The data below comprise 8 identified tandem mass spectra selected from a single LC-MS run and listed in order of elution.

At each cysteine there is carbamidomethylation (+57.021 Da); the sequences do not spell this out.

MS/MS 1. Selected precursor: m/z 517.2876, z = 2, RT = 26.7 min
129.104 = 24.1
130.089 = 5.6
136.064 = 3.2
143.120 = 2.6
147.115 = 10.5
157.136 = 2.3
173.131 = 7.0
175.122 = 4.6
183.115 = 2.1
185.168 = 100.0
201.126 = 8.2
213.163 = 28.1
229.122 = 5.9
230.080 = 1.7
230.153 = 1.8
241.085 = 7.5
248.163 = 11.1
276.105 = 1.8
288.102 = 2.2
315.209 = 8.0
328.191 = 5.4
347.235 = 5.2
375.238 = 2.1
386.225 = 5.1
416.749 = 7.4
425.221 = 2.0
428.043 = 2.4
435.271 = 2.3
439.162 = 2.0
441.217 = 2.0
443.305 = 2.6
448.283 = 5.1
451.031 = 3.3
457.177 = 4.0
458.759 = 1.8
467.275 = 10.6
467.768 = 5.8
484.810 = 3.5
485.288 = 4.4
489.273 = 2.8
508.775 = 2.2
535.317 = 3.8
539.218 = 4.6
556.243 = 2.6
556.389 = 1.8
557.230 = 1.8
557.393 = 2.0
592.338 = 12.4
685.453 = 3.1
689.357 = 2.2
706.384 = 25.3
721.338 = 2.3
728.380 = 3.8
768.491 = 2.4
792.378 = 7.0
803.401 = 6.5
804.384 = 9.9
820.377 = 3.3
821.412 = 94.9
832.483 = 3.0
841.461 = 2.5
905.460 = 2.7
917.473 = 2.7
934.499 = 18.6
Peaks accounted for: 147.115 = y1, 248.163 = y2, 347.235 = y3, 448.283 = y4, 535.317 = y5, 592.338 = y6, 706.384 = y7, 821.412 = y8, 934.499 = y9, 213.163 = b2, 328.191 = b3, 129.104 = y1-H2O, 130.089 = y1-NH3, 230.153 = y2-H2O, 689.357 = y7-NH3, 803.401 = y8-H2O, 804.384 = y8-NH3, 917.473 = y9-NH3, 185.168 = a2, 508.775 = precursor-NH3(2+), 173.131 = internal TV-CO, 183.115 = internal TV-H2O, 201.126 = internal TV, 229.122 = internal LD, 230.080 = internal DN
Call: VLDNGSTVTK
Assignment confidence: 99%
Molecular formula: C43H76N12O17
Cleavages seen: 9 of 9
Stretches of unproven order: none

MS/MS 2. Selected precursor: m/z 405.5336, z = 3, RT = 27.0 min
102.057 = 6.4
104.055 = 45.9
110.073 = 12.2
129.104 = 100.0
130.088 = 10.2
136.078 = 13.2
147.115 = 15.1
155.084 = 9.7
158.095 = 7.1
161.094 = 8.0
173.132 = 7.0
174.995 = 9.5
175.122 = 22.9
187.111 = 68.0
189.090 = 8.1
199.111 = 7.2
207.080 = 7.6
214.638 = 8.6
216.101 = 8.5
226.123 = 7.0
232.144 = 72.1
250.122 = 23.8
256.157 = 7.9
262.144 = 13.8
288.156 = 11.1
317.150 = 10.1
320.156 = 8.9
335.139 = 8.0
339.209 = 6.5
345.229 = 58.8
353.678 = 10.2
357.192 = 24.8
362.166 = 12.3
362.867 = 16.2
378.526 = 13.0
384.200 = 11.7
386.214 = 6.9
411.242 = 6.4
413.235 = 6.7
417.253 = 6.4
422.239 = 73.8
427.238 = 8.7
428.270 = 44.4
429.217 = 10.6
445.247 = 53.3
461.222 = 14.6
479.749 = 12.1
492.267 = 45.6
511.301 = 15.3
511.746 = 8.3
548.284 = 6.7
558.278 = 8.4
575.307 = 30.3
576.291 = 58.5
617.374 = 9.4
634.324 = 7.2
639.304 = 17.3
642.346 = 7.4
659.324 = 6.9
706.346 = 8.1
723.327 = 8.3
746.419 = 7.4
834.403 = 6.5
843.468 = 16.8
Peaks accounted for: 175.122 = y1, 232.144 = y2, 345.229 = y3, 492.267 = y4, 639.304 = y5, 320.156 = y5(2+), 445.247 = b5, 576.291 = b6, 723.327 = b7, 362.166 = b7(2+), 158.095 = y1-NH3, 428.270 = y4-CH4SO, 575.307 = y5-CH4SO, 288.156 = y5-CH4SO(2+), 706.346 = y6-CH4SO, 834.403 = y8-CH4SO, 427.238 = b5-H2O, 558.278 = b6-H2O, 659.324 = b7-CH4SO, 417.253 = a5, 384.200 = precursor-CH4SO(3+), 216.101 = internal SGA, 317.150 = internal TSGA, 104.055 = immonium M
Call: KTSGAMM[Oxidation]M[Oxidation]LGR
Assignment confidence: 99%
Molecular formula: C47H87N15O16S3
Cleavages seen: 6 of 10
Taxon: Brochothrix thermosphacta
Stretches of unproven order: K1-A5

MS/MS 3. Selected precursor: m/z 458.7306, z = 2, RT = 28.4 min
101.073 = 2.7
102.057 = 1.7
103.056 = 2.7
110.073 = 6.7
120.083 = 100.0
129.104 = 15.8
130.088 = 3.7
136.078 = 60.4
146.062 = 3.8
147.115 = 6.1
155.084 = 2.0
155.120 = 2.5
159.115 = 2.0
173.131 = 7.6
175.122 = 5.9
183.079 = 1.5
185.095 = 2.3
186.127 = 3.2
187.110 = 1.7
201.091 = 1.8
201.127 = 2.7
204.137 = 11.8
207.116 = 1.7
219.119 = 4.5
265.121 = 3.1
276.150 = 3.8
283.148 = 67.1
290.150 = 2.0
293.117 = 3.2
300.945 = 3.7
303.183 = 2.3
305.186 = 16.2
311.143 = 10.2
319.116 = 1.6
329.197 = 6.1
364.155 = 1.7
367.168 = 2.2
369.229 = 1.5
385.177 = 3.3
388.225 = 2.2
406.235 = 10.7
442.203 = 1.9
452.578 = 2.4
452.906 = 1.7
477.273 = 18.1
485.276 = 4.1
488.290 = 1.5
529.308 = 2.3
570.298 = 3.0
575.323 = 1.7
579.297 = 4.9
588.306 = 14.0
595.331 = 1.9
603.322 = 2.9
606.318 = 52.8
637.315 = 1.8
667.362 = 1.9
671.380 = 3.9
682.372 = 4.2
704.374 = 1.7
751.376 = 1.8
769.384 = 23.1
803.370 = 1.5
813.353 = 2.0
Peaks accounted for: 147.115 = y1, 204.137 = y2, 305.186 = y3, 406.235 = y4, 477.273 = y5, 606.318 = y6, 769.384 = y7, 311.143 = b2, 129.104 = y1-H2O, 130.088 = y1-NH3, 186.127 = y2-H2O, 187.110 = y2-NH3, 388.225 = y4-H2O, 588.306 = y6-H2O, 751.376 = y7-H2O, 283.148 = a2, 183.079 = internal EA-H2O, 201.091 = internal EA, 265.121 = internal YE-CO, 293.117 = internal YE, 364.155 = internal YEA, 102.057 = immonium E, 120.083 = immonium F, 136.078 = immonium Y
Call: FYEATTGK
Assignment confidence: 99%
Molecular formula: C42H61N9O14
Cleavages seen: 7 of 7
Stretches of unproven order: none

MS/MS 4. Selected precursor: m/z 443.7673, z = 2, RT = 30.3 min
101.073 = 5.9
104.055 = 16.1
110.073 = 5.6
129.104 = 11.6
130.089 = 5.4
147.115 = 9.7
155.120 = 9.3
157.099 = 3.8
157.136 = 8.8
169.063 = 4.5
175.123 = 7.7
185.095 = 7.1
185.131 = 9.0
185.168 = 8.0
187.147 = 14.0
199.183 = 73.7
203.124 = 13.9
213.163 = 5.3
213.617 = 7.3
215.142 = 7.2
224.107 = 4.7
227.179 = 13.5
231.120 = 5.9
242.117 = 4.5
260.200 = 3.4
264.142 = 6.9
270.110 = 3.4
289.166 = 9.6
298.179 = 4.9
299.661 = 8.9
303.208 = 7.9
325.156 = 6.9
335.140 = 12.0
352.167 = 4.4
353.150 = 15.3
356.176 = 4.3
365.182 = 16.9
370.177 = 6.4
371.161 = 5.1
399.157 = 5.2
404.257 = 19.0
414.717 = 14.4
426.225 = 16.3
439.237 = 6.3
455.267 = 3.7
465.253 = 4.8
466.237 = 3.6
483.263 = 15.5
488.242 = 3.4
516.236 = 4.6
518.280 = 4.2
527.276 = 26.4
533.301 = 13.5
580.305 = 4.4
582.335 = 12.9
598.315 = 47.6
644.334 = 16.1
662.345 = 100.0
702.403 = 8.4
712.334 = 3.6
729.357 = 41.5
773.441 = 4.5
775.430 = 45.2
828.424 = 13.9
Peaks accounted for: 147.115 = y1, 518.280 = y4, 702.403 = y6, 773.441 = y7, 185.131 = b2, 129.104 = y1-H2O, 130.089 = y1-NH3, 157.136 = a2, 110.073 = immonium H
Call: LAAIAHYK
Assignment confidence: 90%
Molecular formula: C42H67N11O10
Cleavages seen: 4 of 7
Taxon: Brochothrix thermosphacta
Stretches of unproven order: A3-I4, A5-Y7
Probable second peptide in the scan: QGTTIVMATHNR, charge 3, m/z 443.57; its peaks: 175.123 = y1, 289.166 = y2, 426.225 = y3, 527.276 = y4, 598.315 = y5, 729.357 = y6, 828.424 = y7

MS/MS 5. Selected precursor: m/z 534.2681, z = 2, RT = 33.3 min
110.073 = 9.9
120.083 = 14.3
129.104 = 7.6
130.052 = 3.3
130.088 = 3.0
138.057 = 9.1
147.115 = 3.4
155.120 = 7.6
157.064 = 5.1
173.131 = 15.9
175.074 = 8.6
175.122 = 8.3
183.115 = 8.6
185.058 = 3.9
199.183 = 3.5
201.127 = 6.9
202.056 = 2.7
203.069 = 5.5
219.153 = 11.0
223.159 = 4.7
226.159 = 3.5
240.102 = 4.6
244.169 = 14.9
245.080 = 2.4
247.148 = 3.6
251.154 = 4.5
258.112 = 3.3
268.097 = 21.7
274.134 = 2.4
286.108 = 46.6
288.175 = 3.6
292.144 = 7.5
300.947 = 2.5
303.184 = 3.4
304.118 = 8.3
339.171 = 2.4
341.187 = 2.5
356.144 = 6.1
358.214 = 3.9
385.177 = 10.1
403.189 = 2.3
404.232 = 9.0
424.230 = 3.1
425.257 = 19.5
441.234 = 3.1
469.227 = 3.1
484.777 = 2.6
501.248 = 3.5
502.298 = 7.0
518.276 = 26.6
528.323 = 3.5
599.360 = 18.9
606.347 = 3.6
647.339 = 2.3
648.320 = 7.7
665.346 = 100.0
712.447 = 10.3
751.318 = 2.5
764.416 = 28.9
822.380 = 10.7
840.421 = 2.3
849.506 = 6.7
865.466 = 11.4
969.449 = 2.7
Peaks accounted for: 175.122 = y1, 303.184 = y2, 404.232 = y3, 518.276 = y4, 665.346 = y5, 764.416 = y6, 865.466 = y7, 203.069 = b2, 304.118 = b3, 403.189 = b4, 501.248 = y4-NH3, 647.339 = y5-H2O, 648.320 = y5-NH3, 424.230 = y7-H2O(2+), 185.058 = b2-H2O, 286.108 = b3-H2O, 385.177 = b4-H2O, 175.074 = a2, 173.131 = internal TV-CO, 183.115 = internal TV-H2O, 201.127 = internal TV, 219.153 = internal VF-CO, 247.148 = internal VF, 120.083 = immonium F
Call: DSTVFNTQR
Assignment confidence: 99%
Molecular formula: C44H70N14O17
Cleavages seen: 7 of 8
Taxon: Brochothrix thermosphacta
Stretches of unproven order: D1-S2

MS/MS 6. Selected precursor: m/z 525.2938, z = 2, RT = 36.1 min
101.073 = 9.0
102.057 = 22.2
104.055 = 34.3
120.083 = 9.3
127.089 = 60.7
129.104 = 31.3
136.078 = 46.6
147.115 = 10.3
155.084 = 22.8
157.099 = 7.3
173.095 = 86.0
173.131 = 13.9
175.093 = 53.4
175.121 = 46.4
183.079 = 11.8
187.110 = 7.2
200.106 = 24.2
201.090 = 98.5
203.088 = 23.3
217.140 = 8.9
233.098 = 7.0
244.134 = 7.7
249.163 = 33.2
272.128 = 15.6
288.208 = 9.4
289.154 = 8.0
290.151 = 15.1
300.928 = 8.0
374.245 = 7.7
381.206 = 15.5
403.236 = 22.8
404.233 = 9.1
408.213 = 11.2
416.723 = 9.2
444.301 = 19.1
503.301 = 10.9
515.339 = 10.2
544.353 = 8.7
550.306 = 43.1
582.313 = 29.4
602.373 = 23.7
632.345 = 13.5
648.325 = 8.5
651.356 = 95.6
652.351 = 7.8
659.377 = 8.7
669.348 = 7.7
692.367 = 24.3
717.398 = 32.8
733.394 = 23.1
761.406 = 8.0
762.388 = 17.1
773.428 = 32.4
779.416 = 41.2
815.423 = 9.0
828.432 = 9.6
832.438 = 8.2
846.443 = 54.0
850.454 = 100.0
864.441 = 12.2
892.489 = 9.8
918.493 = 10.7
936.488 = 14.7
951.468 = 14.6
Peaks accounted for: 147.115 = y1, 374.245 = y3, 544.353 = y5, 659.377 = y6, 773.428 = y7, 936.488 = y8, 129.104 = y1-H2O, 918.493 = y8-H2O, 249.163 = a2, 101.073 = immonium Q, 136.078 = immonium Y
Call: IYNDGIQVK
Assignment confidence: 90%
Molecular formula: C47H76N12O15
Cleavages seen: 6 of 8
Taxon: Brochothrix thermosphacta
Stretches of unproven order: G5-I6, Q7-V8
Probable second peptide in the scan: VSMTEVAGTR, charge 2, m/z 525.78; its peaks: 175.121 = y1, 187.110 = b2, 404.233 = y4, 503.301 = y5, 632.345 = y6, 733.394 = y7, 864.441 = y8, 951.468 = y9

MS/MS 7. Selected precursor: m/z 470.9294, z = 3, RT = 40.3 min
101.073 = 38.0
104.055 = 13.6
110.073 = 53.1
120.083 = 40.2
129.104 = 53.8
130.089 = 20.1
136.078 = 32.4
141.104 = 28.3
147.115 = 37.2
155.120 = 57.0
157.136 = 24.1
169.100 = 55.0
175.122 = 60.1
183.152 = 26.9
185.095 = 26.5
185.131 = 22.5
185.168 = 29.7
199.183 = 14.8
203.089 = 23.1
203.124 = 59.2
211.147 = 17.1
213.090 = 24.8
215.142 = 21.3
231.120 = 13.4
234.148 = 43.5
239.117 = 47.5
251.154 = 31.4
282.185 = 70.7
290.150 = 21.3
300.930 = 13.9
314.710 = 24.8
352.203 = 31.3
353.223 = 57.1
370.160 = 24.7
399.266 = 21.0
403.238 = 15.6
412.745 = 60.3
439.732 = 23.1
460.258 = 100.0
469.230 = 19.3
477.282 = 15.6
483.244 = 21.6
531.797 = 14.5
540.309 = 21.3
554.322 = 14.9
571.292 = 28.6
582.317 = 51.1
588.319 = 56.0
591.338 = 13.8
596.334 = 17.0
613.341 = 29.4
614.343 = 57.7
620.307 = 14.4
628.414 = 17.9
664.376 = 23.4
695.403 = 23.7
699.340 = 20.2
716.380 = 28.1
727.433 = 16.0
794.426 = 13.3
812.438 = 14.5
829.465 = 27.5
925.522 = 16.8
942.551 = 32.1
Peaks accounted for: 175.122 = y1, 290.150 = y2, 403.238 = y3, 460.258 = y4, 588.319 = y5, 716.380 = y6, 829.465 = y7, 942.551 = y8, 540.309 = y9(2+), 231.120 = b2, 469.230 = b4, 582.317 = b5, 695.403 = b6, 571.292 = y5-NH3, 812.438 = y7-NH3, 925.522 = y8-NH3, 531.797 = y9-NH3(2+), 203.124 = a2, 554.322 = a5, 352.203 = internal THL, 370.160 = internal MTH, 483.244 = internal MTHL, 101.073 = immonium Q, 104.055 = immonium M, 110.073 = immonium H
Call: VMTHLIQQGLDR
Assignment confidence: 99%
Molecular formula: C60H103N19O18S
Cleavages seen: 10 of 11
Taxon: Brochothrix thermosphacta
Stretches of unproven order: V1-M2

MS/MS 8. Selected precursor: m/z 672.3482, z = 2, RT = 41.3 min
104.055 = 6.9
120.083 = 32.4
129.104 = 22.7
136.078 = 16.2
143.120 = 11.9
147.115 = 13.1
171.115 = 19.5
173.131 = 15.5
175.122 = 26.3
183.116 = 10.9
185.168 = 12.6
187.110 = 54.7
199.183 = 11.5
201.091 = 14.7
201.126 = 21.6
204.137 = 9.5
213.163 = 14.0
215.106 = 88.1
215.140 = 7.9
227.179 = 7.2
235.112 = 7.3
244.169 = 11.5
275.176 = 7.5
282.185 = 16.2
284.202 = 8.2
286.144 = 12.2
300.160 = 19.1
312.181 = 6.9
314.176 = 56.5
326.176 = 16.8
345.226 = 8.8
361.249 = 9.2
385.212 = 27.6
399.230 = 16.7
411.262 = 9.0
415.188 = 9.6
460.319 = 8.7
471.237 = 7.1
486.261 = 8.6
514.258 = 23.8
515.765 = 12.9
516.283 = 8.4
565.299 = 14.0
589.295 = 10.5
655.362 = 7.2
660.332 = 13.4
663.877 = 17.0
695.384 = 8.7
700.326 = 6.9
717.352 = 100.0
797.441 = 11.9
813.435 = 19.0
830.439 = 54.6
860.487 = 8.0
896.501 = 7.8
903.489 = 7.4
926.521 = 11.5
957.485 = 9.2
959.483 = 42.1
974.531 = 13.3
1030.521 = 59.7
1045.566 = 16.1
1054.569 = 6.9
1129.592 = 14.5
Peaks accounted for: 175.122 = y1, 312.181 = y2, 589.295 = y4, 660.332 = y5, 717.352 = y6, 830.439 = y7, 959.483 = y8, 1030.521 = y9, 515.765 = y9(2+), 1129.592 = y10, 565.299 = y10(2+), 215.106 = b2, 314.176 = b3, 385.212 = b4, 514.258 = b5, 700.326 = y6-NH3, 471.237 = y8-H2O(2+), 187.110 = a2, 486.261 = a5, 143.120 = internal VA-CO, 171.115 = internal VA, 201.091 = internal AE, 300.160 = internal VAE, 399.230 = internal VVAE, 136.078 = immonium Y
Call: DVVAEIGANYHR
Assignment confidence: 99%
Molecular formula: C58H90N18O19
Cleavages seen: 9 of 11
Taxon: Brochothrix thermosphacta
Stretches of unproven order: D1-V2, N9-Y10

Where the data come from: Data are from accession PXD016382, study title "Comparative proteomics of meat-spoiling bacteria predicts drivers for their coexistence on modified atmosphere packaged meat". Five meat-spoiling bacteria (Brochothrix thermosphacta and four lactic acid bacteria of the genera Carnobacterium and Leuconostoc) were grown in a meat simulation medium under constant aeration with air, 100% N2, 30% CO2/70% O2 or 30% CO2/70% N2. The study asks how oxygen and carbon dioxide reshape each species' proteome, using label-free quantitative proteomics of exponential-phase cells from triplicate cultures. Protein cleavage by trypsin. Mass spectrometer: Q Exactive HF-X. Fragmentation method: HCD.